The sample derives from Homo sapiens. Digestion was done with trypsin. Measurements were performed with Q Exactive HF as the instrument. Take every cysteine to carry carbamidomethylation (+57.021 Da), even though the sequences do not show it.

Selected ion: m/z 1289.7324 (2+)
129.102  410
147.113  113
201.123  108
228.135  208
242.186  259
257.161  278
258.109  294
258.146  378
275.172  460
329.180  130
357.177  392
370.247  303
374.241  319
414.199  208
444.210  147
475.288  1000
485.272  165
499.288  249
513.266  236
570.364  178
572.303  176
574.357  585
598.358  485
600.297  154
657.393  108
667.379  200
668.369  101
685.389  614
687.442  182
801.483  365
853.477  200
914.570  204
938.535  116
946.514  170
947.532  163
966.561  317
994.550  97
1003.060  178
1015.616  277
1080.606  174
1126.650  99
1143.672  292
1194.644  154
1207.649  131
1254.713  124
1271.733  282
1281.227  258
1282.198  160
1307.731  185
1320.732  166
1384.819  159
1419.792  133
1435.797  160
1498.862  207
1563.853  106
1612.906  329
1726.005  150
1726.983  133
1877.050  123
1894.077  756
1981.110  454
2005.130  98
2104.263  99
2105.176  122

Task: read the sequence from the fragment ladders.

For precursor m/z 1289.7324 and charge 2+: neutral mass 2577.450 Da.

y series, read from the C-terminus, beginning at water plus a proton (19.018):
y1 147.113: +128.095 = K
y2 275.172: +128.059 = Q
y3 374.241: +99.069 = V
y4 475.288: +101.047 = T
y5 574.357: +99.069 = V
y6 687.442: +113.085 = L/I
y7 801.483: +114.041 = N
y8 914.570: +113.087 = L/I
y9 1015.616: +101.046 = T
y10 1143.672: +128.056 = Q
y11 1271.733: +128.061 = Q
y12 1384.819: +113.086 = L/I
y13 1498.862: +114.043 = N
y14 1612.906: +114.044 = N
y 1894.077: +281.171 = residues left unassigned
y 1981.110: +87.033 = S
From the last y ion to the intact peptide (MH+): 597.35 = residues left unassigned

b ladder (N-terminus first), start = proton (1.007):
b2 242.186: +241.179 = a gap consistent with K + L/I
b3 370.247: +128.061 = Q
b4 499.288: +129.041 = E
b5 598.358: +99.070 = V
b6 685.389: +87.031 = S
b8 853.477: +168.088 = a gap consistent with A + P
b9 966.561: +113.084 = L/I
b10 1080.606: +114.045 = N
b11 1194.644: +114.038 = N
b12 1307.731: +113.087 = L/I
b13 1435.797: +128.066 = Q
b14 1563.853: +128.056 = Q

Partial sequence: <gap 241.179>QEVS<gap 168.088>LNNLQQTLNLVTVQK. Each L may be isoleucine.

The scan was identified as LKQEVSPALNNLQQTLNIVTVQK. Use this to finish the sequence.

Gap 241.179 -> LK (241.179)
Gap 168.088 -> PA (168.090)
Total: 2577.449 Da calculated, 2577.450 Da from the precursor.

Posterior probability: 99%
Fragment ions:
m/z 129.102: y1-H2O
m/z 147.113: y1
m/z 201.123: int VT
m/z 228.135: int LN
m/z 242.186: b2
m/z 257.161: y2-H2O
m/z 258.109: int QE
m/z 258.146: y2-NH3
m/z 275.172: y2
m/z 329.180: int TLN
m/z 357.177: int QEV
m/z 370.247: b3
m/z 374.241: y3
m/z 444.210: int QEVS
m/z 475.288: y4
m/z 485.272: int KQEV
m/z 499.288: b4
m/z 570.364: a5
m/z 574.357: y5
m/z 598.358: b5
m/z 657.393: a6
m/z 667.379: b6-H2O
m/z 685.389: b6
m/z 687.442: y6
m/z 801.483: y7
m/z 853.477: b8
m/z 914.570: y8
m/z 938.535: y17-H2O++
m/z 946.514: b17++
m/z 966.561: b9
m/z 994.550: b18-NH3++
m/z 1003.060: b18++
m/z 1015.616: y9
m/z 1080.606: b10
m/z 1126.650: y10-NH3
m/z 1143.672: y10
m/z 1194.644: b11
m/z 1254.713: y11-NH3
m/z 1271.733: y11
m/z 1281.227: parent-NH3++
m/z 1307.731: b12
m/z 1384.819: y12
m/z 1435.797: b13
m/z 1498.862: y13
m/z 1563.853: b14
m/z 1612.906: y14
m/z 1877.050: y17-NH3
m/z 1894.077: y17
m/z 1981.110: y18